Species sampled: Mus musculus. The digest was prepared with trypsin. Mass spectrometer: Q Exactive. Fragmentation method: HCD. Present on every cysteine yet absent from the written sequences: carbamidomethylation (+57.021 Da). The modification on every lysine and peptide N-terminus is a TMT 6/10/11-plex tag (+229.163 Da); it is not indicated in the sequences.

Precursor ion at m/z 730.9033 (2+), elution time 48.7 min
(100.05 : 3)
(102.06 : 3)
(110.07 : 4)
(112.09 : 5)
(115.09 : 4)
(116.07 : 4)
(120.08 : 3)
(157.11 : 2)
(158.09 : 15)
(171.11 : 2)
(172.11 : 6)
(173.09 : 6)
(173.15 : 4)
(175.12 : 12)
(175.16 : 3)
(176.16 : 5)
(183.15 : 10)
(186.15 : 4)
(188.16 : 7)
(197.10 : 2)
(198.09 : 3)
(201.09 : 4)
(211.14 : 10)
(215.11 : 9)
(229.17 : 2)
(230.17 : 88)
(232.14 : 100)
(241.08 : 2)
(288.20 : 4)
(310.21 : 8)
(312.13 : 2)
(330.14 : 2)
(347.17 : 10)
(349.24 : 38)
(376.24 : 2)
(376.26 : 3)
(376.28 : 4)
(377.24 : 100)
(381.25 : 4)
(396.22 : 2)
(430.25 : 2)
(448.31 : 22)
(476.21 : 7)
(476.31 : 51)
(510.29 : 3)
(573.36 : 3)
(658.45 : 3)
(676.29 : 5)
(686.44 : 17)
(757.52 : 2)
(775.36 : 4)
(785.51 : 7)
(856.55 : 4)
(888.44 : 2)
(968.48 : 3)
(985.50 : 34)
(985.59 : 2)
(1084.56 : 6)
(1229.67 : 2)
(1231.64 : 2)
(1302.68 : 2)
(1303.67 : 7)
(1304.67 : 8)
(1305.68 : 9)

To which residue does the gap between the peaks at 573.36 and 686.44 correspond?
With a residue mass of 113.08, leucine or isoleucine (L/I) matches the gap of 113.08.

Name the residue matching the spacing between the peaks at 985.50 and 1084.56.
Gap: 99.06 | Match: valine (V) | Residue mass: 99.07

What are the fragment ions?
y1 +R 175.12, y2 +G 232.14, y3 +D 347.17, y4 +E 476.21, y6 +AE 676.29, y7 +V 775.36, y8 +I 888.44, y9 +P 985.50, y10 +V 1084.56, b1 +F 377.24, b2 +V 476.31, b3 +P 573.36, b4 +I 686.44, b5 +V 785.51, b6 +A 856.55, b7 +E 985.59, b9 +ED 1229.67, y1-H2O 157.11, y1-NH3 158.09, y2-NH3 215.11, y3-NH3 330.14, y9-NH3 968.48, a1 349.24, a2 448.31, a4 658.45, a5 757.52, internal VA 171.11, internal AE-CO 173.09, internal PI-CO 183.15, internal AE 201.09, internal PI 211.14, internal VPI 310.21, internal PIVA 381.25, internal PIVAE 510.29, immonium E 102.06, immonium R-NH3 112.09, immonium F 120.08, intact tag 230.17

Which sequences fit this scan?
FVPIVAEEDGR (prob. 0.99)

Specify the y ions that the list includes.
y1, y2, y3, y4, y6, y7, y8, y9 and y10.

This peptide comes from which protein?
ATP-sensitive inward rectifier potassium channel 11 (Kcnj11, Q61743), residues 315 to 325.

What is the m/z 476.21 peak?
Peak at m/z 476.21, assigned y4: the last 4 residues (EDGR), charge 1+.